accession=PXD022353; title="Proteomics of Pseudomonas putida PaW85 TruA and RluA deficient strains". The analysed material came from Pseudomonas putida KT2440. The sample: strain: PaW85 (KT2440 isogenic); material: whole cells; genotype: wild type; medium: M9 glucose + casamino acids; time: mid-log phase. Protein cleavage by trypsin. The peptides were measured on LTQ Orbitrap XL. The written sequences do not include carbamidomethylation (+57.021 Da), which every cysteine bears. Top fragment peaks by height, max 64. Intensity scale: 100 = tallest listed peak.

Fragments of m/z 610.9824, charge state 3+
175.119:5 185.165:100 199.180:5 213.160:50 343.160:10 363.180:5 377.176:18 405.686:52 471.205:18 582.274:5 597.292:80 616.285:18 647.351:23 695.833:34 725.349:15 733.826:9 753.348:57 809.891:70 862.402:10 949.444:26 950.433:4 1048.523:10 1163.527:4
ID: VLIDNLDVSHQPMHGR 99%
Modifications: none
Calculated mass: 1829.9207 Da
Mass error: +2.6 ppm
Intensity explained: 77%
Organism: Pseudomonas putida
Ions assigned:
175.119 5 y1
185.165 100 a2
199.180 5 n/a
213.160 50 b2
343.160 10 internal IDN
363.180 5 y6(2+)
377.176 18 n/a
405.686 52 n/a
471.205 18 n/a
582.274 5 y10(2+)
597.292 80 y5
616.285 18 n/a
647.351 23 n/a
695.833 34 y12(2+)
725.349 15 y6
733.826 9 n/a
753.348 57 y13(2+)
809.891 70 y14(2+)
862.402 10 y7
949.444 26 y8
950.433 4 n/a
1048.523 10 y9
1163.527 4 y10